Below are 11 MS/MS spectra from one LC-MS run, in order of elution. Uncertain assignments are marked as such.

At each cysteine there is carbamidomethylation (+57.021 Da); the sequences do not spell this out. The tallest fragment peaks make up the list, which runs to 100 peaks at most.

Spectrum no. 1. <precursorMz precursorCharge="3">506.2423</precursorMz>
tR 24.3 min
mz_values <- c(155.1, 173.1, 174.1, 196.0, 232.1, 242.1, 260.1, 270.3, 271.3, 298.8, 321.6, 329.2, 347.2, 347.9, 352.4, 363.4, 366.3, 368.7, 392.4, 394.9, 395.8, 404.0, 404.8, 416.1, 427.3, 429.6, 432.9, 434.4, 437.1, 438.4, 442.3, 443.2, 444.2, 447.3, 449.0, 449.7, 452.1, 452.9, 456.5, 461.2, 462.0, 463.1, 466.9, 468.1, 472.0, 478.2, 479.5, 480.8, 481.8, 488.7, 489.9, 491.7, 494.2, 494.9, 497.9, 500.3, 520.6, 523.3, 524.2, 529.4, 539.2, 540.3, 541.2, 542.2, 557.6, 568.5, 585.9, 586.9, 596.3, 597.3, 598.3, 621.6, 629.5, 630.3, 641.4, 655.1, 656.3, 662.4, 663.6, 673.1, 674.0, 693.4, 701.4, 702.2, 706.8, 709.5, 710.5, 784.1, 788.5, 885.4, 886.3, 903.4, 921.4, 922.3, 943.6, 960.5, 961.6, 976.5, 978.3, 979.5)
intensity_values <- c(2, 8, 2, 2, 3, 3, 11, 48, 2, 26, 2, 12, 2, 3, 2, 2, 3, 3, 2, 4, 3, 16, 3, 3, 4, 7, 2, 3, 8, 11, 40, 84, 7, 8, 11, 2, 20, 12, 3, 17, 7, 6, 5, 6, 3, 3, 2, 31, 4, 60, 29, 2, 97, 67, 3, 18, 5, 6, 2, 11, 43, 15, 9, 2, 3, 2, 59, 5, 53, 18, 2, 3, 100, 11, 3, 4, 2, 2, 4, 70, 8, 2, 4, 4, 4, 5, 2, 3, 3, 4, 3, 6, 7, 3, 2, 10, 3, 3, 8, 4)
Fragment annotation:
155.1: b2-H2O
173.1: b2
232.1: a3
242.1: b3-H2O
260.1: b3
270.3: y5(2+)
298.8: y6(2+)
329.2: y3
347.2: b4
404.0: y8(2+) or b5
442.3: y4
449.0: y14(3+)
452.1: b10-H2O(2+)
461.2: b10(2+)
480.8: b11-H2O(2+)
488.7: y10(2+)
500.3: prec-H2O(3+)
529.4: b12-H2O(2+)
539.2: y5
540.3: y5 isotope
585.9: y12(2+)
596.3: y6
597.3: y6 isotope
629.5: y13(2+)
673.1: y14(2+)
701.4: y15(2+)
921.4: b10
922.3: b10 isotope
960.5: b11-H2O
961.6: b11-H2O isotope
976.5: y10
Proposed peptides:
- DGSSGHP(ox)GPIGPP(ox)GPR	likely, 70%
- other	long shot, 30%

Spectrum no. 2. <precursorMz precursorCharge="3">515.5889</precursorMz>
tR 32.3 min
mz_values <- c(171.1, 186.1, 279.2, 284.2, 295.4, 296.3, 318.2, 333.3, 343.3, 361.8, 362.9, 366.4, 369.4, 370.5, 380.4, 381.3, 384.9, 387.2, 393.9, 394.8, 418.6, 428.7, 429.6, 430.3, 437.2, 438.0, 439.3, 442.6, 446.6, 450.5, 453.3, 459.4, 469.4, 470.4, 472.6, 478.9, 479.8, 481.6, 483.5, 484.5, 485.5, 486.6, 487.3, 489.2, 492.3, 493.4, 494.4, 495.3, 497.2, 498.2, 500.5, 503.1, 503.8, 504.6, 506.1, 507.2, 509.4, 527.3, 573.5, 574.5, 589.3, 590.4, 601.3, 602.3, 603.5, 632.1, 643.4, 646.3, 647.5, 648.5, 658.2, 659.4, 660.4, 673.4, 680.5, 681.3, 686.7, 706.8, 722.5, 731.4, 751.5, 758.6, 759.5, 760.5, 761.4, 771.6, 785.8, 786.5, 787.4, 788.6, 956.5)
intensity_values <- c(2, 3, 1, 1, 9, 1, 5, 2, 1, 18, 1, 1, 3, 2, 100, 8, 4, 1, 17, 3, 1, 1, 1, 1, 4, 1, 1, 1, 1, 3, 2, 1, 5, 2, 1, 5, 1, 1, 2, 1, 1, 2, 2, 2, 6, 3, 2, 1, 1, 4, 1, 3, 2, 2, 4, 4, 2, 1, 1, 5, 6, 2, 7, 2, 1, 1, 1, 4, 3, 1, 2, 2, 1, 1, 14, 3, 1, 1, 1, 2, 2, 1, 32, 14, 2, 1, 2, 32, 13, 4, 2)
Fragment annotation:
186.1: b2
295.4: y5(2+)
380.4: y7(2+)
393.9: b8(2+)
478.9: b10(2+)
492.3: y4
589.3: y5
590.4: y5 isotope
646.3: y6
680.5: y13(2+)
759.5: y7
760.5: y7 isotope
786.5: b8
787.4: b8 isotope
Proposed peptides:
- GKP(ox)GM(ox)P(ox)GIP(ox)GPP(ox)GFR	toss-up, 60%
- other	toss-up, 40%

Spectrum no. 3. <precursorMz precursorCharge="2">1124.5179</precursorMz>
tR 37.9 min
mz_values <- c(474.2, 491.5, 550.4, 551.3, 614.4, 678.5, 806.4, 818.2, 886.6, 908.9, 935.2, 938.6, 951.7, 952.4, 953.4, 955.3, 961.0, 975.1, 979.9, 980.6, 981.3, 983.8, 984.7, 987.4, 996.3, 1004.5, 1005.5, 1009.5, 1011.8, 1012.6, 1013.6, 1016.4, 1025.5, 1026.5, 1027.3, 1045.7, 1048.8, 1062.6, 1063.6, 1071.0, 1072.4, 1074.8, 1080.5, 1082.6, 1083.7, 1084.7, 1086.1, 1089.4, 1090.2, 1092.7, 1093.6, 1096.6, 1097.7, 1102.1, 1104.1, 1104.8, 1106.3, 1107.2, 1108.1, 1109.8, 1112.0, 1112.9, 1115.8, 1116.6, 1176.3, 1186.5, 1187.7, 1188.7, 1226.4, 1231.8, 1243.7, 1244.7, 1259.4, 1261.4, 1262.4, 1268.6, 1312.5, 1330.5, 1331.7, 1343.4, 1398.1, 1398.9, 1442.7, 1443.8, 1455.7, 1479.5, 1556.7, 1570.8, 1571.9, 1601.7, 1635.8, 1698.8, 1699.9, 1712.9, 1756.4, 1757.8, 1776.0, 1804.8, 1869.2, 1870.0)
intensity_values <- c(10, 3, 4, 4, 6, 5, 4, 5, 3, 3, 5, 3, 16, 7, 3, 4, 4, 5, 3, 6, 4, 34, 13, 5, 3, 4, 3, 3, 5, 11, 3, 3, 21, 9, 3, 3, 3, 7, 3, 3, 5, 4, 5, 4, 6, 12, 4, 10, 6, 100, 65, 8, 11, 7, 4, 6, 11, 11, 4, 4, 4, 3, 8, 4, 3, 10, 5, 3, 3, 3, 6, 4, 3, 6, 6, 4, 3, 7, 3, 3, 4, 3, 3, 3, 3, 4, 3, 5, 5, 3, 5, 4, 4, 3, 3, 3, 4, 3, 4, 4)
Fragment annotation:
474.2: y4
550.4: b7
678.5: y6
806.4: y7
983.8: y20(2+)
987.4: b12-H2O
1062.6: b13
1063.6: b13 isotope
1089.4: y10
1090.2: y10 isotope
1115.8: prec-H2O(2+)
1186.5: y11
1187.7: y11 isotope
1243.7: y12
1330.5: y13
1331.7: y13 isotope
1442.7: b17
1443.8: b17 isotope
1570.8: b18
1571.9: b18 isotope
1601.7: y16
1698.8: y17
1699.9: y17 isotope
1757.8: b20-NH3
Proposed peptides:
- GPAGPP(ox)GPP(ox)GTSGPP(ox)GLQGM(ox)P(ox)GER	likely, 65%
- other	long shot, 35%

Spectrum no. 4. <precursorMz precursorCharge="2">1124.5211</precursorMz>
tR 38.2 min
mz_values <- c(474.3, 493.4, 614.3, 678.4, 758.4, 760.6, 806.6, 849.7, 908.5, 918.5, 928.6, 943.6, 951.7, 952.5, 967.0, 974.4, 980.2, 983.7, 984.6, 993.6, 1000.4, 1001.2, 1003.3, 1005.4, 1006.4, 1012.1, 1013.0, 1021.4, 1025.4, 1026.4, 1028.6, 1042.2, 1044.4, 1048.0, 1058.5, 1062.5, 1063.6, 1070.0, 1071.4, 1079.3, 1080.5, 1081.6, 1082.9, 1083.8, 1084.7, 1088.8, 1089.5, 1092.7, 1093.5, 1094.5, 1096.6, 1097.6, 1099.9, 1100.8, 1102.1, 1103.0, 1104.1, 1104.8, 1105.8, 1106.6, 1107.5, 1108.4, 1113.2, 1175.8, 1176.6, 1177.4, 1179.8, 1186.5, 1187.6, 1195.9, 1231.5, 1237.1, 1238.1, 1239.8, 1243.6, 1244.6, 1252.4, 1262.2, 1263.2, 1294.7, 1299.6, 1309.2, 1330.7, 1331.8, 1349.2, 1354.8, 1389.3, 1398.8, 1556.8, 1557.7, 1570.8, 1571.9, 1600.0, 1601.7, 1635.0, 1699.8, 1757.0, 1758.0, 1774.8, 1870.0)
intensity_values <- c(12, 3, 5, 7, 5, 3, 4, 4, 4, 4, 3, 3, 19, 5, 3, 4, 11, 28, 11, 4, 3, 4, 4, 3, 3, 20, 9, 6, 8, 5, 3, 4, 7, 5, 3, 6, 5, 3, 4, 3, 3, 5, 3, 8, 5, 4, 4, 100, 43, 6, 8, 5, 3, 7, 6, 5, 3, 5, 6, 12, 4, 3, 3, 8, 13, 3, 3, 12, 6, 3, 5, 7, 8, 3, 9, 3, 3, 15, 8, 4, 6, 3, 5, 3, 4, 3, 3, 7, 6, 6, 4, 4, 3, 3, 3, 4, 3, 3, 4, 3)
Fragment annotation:
474.3: y4
493.4: b6
678.4: y6
760.6: b9
918.5: b11
983.7: y20(2+)
1005.4: b12
1012.1: y21(2+)
1062.5: b13
1063.6: b13 isotope
1089.5: y10
1186.5: y11
1187.6: y11 isotope
1243.6: y12
1244.6: y12 isotope
1330.7: y13
1331.8: y13 isotope
1570.8: b18
1571.9: b18 isotope
1601.7: y16
1757.0: b20-H2O
1774.8: b20
1870.0: b21-H2O
Proposed peptides:
- GPAGPP(ox)GPP(ox)GTSGPP(ox)GLQGM(ox)P(ox)GER	likely, 65%
- other	long shot, 35%

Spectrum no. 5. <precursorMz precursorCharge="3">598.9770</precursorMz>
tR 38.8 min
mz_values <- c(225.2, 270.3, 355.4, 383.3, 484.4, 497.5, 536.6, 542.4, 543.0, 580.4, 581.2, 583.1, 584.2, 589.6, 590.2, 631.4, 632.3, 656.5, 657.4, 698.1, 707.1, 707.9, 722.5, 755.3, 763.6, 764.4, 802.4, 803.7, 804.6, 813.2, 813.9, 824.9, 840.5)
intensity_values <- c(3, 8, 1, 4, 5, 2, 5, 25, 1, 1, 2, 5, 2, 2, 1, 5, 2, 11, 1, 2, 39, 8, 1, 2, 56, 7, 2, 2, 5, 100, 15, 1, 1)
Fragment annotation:
270.3: b3
383.3: b4
484.4: b5
497.5: b10(2+)
542.4: y16(3+)
583.1: b12(2+)
656.5: y13(2+) or b7
698.1: y14-H2O(2+)
707.1: y14(2+)
763.6: y15(2+)
813.2: y16(2+)
Proposed peptides:
- AVVITDGHVTGNPCGGIK	very likely, 90%
Modifications: only the fixed ones
Calculated mass: 1793.9094 Da
Matched intensity: 78%

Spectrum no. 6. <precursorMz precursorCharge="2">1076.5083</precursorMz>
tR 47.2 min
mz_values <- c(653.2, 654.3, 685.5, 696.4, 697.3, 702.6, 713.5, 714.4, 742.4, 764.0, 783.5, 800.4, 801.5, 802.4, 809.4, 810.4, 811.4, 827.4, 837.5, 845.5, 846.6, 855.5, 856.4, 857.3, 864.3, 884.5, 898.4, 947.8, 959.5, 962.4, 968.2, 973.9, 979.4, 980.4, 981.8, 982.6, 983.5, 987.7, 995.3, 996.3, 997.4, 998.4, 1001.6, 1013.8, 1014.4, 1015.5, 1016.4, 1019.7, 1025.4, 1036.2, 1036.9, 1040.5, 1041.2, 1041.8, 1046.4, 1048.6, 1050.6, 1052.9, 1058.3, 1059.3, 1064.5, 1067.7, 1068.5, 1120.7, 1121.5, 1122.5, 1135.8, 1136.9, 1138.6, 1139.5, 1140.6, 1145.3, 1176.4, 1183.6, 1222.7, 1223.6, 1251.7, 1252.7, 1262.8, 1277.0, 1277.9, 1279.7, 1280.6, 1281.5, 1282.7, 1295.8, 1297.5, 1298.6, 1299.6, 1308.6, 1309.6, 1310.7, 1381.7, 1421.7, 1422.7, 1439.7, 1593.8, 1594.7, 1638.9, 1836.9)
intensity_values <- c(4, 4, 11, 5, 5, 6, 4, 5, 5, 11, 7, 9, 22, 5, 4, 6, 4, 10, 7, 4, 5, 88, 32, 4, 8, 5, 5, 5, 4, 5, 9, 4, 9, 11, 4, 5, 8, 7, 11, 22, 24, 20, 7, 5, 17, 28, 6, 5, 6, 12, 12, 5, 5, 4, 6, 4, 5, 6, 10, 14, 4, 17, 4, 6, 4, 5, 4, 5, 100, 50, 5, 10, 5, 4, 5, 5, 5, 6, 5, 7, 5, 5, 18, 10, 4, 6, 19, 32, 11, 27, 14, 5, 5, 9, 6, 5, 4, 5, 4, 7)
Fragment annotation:
685.5: y7
742.4: y8
827.4: b9-NH3
837.5: y9-H2O
855.5: y9
856.4: y9 isotope
997.4: b11-NH3
1014.4: b11
1025.4: y11
1067.7: prec-H2O(2+)
1138.6: y12
1139.5: y12 isotope
1251.7: y13
1279.7: b14-H2O
1280.6: b14-NH3
1281.5: b14-NH3 isotope
1297.5: b14
1308.6: y14
1309.6: y14 isotope
1421.7: y15
1422.7: y15 isotope
1439.7: a16
1593.8: y17
1836.9: y19
Proposed peptides:
- GNSGENGDIGLP(ox)GLP(ox)GPP(ox)GTP(ox)GK	likely, 65%
- other	long shot, 35%

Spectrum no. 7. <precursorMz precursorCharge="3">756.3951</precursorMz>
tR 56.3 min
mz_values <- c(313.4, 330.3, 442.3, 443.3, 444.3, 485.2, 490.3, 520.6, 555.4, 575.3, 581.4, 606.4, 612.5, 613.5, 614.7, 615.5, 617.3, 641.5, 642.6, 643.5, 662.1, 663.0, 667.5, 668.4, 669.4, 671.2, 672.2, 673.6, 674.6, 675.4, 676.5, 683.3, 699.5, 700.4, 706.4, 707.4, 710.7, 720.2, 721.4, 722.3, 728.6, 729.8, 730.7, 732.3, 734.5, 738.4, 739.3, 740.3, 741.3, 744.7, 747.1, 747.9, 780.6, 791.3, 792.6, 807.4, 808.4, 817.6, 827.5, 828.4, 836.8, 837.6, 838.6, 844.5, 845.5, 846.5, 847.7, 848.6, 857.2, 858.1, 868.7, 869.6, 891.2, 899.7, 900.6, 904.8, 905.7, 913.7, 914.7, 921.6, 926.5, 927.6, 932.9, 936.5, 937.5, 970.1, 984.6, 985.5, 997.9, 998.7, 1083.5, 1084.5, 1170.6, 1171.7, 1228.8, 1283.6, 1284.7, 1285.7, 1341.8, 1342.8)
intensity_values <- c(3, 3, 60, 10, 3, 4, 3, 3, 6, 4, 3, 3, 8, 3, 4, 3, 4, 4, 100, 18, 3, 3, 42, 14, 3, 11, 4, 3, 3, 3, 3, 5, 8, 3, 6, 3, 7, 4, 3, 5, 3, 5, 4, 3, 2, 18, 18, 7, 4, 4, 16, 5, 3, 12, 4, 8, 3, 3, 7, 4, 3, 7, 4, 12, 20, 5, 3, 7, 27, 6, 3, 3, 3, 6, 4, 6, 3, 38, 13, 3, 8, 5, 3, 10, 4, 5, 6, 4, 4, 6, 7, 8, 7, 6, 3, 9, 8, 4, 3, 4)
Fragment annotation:
330.3: b4
442.3: y4
443.3: y4 isotope
555.4: y5
581.4: b7
612.5: y6
613.5: y6 isotope
671.2: b15(2+)
739.3: y15(2+)
791.3: b9
844.5: y17(2+)
848.6: b10
857.2: b19(2+)
913.7: b20(2+)
926.5: y9
1228.8: b14
1341.8: b15
Proposed peptides:
- GSQGPPGPIGPP(ox)GLIGEQGIP(ox)GPR	likely, 70%
- other	long shot, 30%

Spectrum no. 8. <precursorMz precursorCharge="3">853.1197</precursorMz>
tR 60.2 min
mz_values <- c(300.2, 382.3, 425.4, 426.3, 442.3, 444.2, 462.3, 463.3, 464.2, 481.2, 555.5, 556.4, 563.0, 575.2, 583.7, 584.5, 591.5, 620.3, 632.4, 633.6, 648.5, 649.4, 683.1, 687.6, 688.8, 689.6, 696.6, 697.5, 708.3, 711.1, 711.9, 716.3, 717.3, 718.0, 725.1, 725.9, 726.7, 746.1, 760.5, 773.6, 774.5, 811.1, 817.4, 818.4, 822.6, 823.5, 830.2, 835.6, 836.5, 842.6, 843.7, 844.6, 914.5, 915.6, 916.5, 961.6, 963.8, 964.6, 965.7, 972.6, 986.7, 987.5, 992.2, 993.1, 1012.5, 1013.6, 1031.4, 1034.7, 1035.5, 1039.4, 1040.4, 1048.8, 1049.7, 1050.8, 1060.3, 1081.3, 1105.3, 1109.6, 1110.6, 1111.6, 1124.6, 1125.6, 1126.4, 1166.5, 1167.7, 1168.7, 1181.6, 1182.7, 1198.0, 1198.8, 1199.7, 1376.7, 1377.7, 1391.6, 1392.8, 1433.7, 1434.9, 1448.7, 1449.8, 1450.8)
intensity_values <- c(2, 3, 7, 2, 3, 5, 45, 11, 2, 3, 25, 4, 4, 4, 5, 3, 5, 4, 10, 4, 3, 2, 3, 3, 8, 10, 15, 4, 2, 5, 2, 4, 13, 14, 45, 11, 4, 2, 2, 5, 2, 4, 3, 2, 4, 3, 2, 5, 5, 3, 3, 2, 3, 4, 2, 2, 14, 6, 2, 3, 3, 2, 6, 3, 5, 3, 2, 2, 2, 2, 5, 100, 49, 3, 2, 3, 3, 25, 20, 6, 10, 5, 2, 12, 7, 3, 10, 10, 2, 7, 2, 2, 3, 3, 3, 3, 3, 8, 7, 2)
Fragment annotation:
444.2: b5-H2O
462.3: b5
463.3: b5 isotope
555.5: y11(2+)
591.5: b13(2+)
632.4: b7
696.6: b15(2+)
717.3: y15(2+)
725.1: b16(2+)
773.6: b17(2+)
822.6: y17(2+)
914.5: b10
963.8: y20(2+)
992.2: y21(2+)
1012.5: y10
1013.6: y10 isotope
1048.8: y22(2+)
1109.6: y11
1110.6: y11 isotope
1124.6: b12
1166.5: y12
1167.7: y12 isotope
1181.6: b13
1376.7: y14
1433.7: y15
1434.9: y15 isotope
1448.7: b16
1449.8: b16 isotope
Proposed peptides:
- GHP(ox)GPLGPQGPIGPLGPP(ox)GP(ox)IGIP(ox)GEK	long shot, 35%
- other	likely, 65%

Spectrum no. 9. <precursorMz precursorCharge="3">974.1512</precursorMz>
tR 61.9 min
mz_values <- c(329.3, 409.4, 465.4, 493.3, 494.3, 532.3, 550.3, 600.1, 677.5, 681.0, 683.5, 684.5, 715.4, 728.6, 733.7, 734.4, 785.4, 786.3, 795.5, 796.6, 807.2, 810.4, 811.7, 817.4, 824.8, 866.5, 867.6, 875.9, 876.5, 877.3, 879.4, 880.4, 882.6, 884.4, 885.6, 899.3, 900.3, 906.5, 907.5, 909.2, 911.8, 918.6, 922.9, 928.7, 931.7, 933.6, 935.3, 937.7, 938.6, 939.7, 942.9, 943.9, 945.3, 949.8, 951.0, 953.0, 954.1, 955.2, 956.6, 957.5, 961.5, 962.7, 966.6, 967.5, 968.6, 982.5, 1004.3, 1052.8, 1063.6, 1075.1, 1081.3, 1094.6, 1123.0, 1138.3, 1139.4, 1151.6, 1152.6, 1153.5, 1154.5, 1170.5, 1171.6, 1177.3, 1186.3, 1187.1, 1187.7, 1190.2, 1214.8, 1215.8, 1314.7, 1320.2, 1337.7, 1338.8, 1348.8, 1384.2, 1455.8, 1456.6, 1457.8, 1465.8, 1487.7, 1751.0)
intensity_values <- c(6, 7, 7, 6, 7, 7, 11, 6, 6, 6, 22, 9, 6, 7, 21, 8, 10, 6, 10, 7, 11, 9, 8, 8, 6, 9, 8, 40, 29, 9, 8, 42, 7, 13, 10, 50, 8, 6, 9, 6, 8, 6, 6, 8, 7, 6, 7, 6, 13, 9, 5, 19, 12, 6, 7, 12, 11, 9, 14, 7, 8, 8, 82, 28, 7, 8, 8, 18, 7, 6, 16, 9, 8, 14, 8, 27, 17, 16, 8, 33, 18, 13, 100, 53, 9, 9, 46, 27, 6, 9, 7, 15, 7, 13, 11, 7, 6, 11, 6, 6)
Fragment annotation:
329.3: y3
493.3: b6
532.3: b7-H2O
550.3: b7
683.5: y7
684.5: y7 isotope
728.6: b17(2+)
733.7: y16(2+)
810.4: y27(3+) or y18-H2O(2+)
817.4: b10
875.9: y19(2+)
880.4: y29(3+)
899.3: y30(3+)
966.6: y10
1004.3: y22(2+)
1052.8: y23(2+)
1081.3: y24(2+)
1094.6: y12
1151.6: y13
1170.5: b14
1171.6: b14 isotope
1177.3: y26-H2O(2+)
1186.3: y26(2+)
1214.8: y27(2+)
1337.7: y15
1384.2: y31(2+)
1455.8: b17
1456.6: b17 isotope
1465.8: y16
1751.0: y19
Proposed peptides:
- GPAGPIGPP(ox)GPAGQP(ox)GDKGEGGAP(ox)GLP(ox)GIAGPR	likely, 70%
- other	long shot, 30%

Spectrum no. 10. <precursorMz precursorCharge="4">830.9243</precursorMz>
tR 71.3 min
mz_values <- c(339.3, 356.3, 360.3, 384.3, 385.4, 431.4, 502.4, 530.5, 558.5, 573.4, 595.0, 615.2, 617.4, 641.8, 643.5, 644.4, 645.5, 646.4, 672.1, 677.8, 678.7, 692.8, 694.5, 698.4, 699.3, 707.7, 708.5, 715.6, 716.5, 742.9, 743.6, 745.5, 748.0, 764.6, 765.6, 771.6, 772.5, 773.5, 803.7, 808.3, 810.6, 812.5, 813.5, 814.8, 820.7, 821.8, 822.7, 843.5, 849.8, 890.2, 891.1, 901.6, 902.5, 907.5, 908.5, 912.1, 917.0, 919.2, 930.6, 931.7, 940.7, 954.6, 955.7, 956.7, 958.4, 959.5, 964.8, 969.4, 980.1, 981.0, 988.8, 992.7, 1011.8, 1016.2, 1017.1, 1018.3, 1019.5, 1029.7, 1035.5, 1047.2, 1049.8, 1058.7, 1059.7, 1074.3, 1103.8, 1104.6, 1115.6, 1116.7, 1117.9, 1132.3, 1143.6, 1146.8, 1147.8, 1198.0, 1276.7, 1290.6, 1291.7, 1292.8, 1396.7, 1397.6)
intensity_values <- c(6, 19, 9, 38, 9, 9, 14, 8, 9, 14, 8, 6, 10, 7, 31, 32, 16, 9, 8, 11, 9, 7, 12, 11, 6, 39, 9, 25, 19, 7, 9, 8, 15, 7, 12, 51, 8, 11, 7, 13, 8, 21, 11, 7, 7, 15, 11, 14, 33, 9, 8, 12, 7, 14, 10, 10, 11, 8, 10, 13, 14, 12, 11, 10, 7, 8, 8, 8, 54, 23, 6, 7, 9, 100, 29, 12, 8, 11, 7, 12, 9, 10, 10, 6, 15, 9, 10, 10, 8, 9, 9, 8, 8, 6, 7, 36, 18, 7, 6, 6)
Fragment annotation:
356.3: a5
360.3: y4
384.3: b5
385.4: b5 isotope
431.4: y5
502.4: y6
558.5: y14(2+)
573.4: y7
643.5: y16(2+)
644.4: y8
645.5: y8 isotope
707.7: y18(2+)
742.9: y19(2+)
745.5: b8
771.6: y20(2+)
843.5: y10
849.8: y22(2+)
901.6: b10
902.5: b10 isotope
919.2: b21(2+)
930.6: y11
954.6: b22(2+)
958.4: b11
959.5: y24(2+)
1016.2: y25(2+)
1047.2: b25(2+)
1058.7: y13
1103.8: b26(2+)
1115.6: y14
1132.3: b27(2+)
1143.6: b14
1146.8: y28(2+)
1290.6: b15
1291.7: b15 isotope
1396.7: y18-NH3
1397.6: y18-NH3 isotope
Proposed peptides:
- GGVGIPTYGVGAGGFP(ox)GYGVGAGAGLGGASQAAAAAAAAK	very likely, 85%
- other	long shot, 15%
Modifications: oxidation on P16
Calculated mass: 3319.6586 Da
Matched intensity: 48%

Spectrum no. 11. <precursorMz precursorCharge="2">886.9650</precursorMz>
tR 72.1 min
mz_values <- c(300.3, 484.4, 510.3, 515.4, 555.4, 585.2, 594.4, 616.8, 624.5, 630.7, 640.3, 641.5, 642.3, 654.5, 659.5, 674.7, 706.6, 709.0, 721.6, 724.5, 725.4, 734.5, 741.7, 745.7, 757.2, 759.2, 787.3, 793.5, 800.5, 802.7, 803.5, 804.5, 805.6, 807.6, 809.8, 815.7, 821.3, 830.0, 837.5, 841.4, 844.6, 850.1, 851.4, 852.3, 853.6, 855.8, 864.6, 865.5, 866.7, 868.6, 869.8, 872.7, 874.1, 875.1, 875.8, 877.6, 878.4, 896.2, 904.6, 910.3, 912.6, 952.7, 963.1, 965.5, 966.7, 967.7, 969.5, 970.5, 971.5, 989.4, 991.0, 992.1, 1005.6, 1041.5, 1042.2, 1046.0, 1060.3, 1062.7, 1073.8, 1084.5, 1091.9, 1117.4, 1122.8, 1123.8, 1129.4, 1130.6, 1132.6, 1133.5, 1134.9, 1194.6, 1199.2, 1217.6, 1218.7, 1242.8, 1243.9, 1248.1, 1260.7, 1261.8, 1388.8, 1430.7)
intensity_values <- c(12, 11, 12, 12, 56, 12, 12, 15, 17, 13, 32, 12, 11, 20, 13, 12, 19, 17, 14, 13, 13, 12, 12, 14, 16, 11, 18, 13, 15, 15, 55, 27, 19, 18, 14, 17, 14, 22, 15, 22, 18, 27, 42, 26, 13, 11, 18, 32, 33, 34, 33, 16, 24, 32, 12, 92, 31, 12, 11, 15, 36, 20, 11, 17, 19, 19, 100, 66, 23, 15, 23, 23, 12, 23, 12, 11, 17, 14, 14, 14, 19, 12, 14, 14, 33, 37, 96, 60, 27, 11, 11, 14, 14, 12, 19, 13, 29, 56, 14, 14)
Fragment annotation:
484.4: a5
555.4: y5
640.3: b6
641.5: b6 isotope
654.5: y6
725.4: y7
803.5: b7
804.5: b7 isotope
877.6: prec-H2O(2+)
969.5: y9
970.5: y9 isotope
1132.6: y10
1133.5: y10 isotope
1217.6: b11
1260.7: y11
1388.8: b13-NH3
1430.7: y13
Proposed peptides:
- VLEGLQYPFAVTSYGK selected as M+1	very likely, 85%
- other	long shot, 15%
Modifications: none
Calculated mass: 1770.9192 Da
Matched intensity: 32%

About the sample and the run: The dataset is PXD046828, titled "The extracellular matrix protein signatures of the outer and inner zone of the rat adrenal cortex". Sample source (organism): Rattus norvegicus. Recorded for this sample: strain: Sprague-Dawley; extract: decellularized extracellular matrix; sex: female. The proteins were cleaved with trypsin. Setup: LTQ Orbitrap Velos, CID. MS2 resolution: low (0.5 m/z tolerance).